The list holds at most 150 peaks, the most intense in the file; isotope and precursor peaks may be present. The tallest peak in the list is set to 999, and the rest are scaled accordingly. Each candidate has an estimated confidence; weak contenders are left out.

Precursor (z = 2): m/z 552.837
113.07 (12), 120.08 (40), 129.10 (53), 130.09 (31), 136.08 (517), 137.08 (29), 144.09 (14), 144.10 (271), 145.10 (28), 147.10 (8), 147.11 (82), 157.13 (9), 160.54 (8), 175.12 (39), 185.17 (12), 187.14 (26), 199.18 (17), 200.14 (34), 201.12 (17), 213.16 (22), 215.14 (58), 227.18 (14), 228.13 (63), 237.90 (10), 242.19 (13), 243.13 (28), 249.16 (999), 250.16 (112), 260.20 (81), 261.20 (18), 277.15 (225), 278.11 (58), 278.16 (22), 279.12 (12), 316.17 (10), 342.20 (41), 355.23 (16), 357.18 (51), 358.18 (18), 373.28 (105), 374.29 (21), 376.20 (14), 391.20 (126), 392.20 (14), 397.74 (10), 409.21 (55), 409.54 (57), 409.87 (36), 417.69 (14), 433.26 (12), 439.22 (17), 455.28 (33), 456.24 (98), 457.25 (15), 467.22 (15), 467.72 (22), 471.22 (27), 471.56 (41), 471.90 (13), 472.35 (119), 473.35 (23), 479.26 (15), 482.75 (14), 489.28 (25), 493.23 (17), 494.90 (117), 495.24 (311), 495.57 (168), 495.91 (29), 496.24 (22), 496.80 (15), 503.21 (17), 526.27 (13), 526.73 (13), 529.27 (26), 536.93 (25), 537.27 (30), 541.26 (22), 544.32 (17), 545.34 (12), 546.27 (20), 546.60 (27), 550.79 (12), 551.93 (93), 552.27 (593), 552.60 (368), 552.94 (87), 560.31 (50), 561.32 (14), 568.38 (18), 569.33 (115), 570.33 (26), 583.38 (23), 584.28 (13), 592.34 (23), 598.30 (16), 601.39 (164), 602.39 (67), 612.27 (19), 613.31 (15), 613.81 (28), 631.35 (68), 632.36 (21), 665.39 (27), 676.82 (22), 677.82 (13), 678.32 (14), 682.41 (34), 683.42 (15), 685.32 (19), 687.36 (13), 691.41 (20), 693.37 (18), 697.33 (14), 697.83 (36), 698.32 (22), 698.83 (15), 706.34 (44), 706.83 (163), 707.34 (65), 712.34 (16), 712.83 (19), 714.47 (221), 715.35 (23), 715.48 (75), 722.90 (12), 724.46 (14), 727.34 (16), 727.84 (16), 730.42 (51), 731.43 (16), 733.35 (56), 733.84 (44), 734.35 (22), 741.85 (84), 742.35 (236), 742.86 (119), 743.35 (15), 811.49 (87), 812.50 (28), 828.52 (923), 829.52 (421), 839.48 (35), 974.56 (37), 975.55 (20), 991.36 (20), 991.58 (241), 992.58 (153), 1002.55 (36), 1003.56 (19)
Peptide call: LYNLEVLLK (confident, 99%)
Calculated mass: 1103.6590 Da
Bond coverage: 8 of 8
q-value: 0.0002
Source protein: HMGL-like protein (CLOSTASPAR_01051, C0CVP8)
Protein positions: 248-256
Observed mass: 1103.659 Da
Ions assigned: y1-H2O (129.10) | y1-NH3 (130.09) | Imm-Y (136.08) | Imm-Y isotope (137.08) | y1 (147.11) | int VL-CO (185.17) | int LL-CO (199.18) | int NL-CO (200.14) | int VL (213.16) | int LE-CO (215.14) | int LL (227.18) | int NL (228.13) | y2-H2O (242.19) | int LE (243.13) | a2 (249.16) | a2 isotope (250.16) | y2 (260.20) | y2 isotope (261.20) | b2 (277.15) | int YN (278.11) | b2 isotope (278.16) | int YN isotope (279.12) | int LEV (342.20) | int NLE (357.18) | int NLE isotope (358.18) | y3 (373.28) | y3 isotope (374.29) | b3 (391.20) | b3 isotope (392.20) | int LEVL (455.28) | int NLEV (456.24) | int NLEV isotope (457.25) | y4 (472.35) | y4 isotope (473.35) | prec-NH3^2 (544.32) | y5-H2O (583.38) | y5 (601.39) | y5 isotope (602.39) | y6 (714.47) | y6 isotope (715.48) | y7-NH3 (811.49) | y7-NH3 isotope (812.50) | y7 (828.52) | y7 isotope (829.52) | y8-NH3 (974.56) | y8-NH3 isotope (975.55) | y8 (991.58) | y8 isotope (992.58)

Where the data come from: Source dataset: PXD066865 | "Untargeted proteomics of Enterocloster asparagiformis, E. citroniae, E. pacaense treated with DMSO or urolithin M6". Enzyme used for proteolysis: trypsin. Which instrument? Orbitrap Fusion.